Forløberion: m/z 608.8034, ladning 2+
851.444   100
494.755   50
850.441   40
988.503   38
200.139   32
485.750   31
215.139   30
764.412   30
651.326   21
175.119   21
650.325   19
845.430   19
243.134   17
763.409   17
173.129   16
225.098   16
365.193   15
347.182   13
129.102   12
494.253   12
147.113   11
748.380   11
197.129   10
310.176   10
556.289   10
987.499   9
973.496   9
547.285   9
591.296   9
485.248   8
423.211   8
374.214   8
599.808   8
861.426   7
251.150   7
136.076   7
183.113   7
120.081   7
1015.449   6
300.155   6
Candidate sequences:
#1 EIEPPYGHFK (99%)
Modified residues: none; Chemical formula: C58H81N13O16; Precursor error: -0.1 ppm; Backbone bonds with an ion: 5 of 9; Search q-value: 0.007; Order not fixed by the main ion series: E1-I2, Y6-F9
Fragment annotation:
851.444   100 = unknown
494.755   50 = unknown
850.441   40 = unknown
988.503   38 = unknown
200.139   32 = unknown
485.750   31 = unknown
215.139   30 = a2
764.412   30 = unknown
651.326   21 = y5
175.119   21 = unknown
650.325   19 = unknown
845.430   19 = y7
243.134   17 = b2
763.409   17 = unknown
173.129   16 = unknown
225.098   16 = unknown
365.193   15 = unknown
347.182   13 = unknown
129.102   12 = y1-H2O
494.253   12 = unknown
147.113   11 = y1
748.380   11 = y6
197.129   10 = unknown
310.176   10 = unknown
556.289   10 = unknown
987.499   9 = unknown
973.496   9 = unknown
547.285   9 = unknown
591.296   9 = unknown
485.248   8 = unknown
423.211   8 = unknown
374.214   8 = unknown
599.808   8 = unknown
861.426   7 = unknown
251.150   7 = unknown
136.076   7 = imm Y
183.113   7 = unknown
120.081   7 = imm F
1015.449   6 = unknown
300.155   6 = unknown

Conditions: Sample conditions: organism: Metallosphaera javensis and Candidatus Micrarchaeota ARM-1; material: whole cells; treatment: co-culture with symbiont ARM-1. Protein digestion was performed with trypsin. The instrument in this experiment was Orbitrap Exploris 480; ions were fragmented by HCD.